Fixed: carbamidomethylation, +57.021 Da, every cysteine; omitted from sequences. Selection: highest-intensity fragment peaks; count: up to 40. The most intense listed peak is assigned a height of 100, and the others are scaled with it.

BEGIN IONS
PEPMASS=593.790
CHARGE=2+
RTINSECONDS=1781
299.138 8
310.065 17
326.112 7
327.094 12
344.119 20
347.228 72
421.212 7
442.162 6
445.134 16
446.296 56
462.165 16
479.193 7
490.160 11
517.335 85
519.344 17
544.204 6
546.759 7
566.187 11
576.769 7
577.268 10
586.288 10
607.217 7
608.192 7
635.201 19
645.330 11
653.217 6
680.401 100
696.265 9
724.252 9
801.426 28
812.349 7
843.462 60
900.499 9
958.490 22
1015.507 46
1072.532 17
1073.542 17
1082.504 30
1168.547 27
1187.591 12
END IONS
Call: NGGDYYAVSLK [high]
PTMs: none
Share of listed intensity explained: 65%
Backbone bonds with an ion: 8 of 10
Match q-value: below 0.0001
Taxon: Caulobacter vibrioides
Order not fixed by the main ion series: S9-K11
Marked peaks:
* 326.112 = b4-H2O
* 327.094 = b4-NH3
* 344.119 = b4
* 347.228 = y3
* 421.212 = internal YAVS
* 442.162 = internal DYY
* 446.296 = y4
* 490.160 = b5-NH3
* 517.335 = y5
* 653.217 = b6-NH3
* 680.401 = y6
* 724.252 = b7-NH3
* 843.462 = y7
* 958.490 = y8
* 1015.507 = y9
* 1072.532 = y10
* 1073.542 = y10 13C

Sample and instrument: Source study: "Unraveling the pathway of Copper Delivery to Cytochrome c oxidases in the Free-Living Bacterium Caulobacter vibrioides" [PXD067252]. The analysed material came from Caulobacter vibrioides NA1000. Sample details: strain: NA1000; material: whole cells. Peptides were generated by digestion with trypsin. The instrument in this experiment was timsTOF Pro.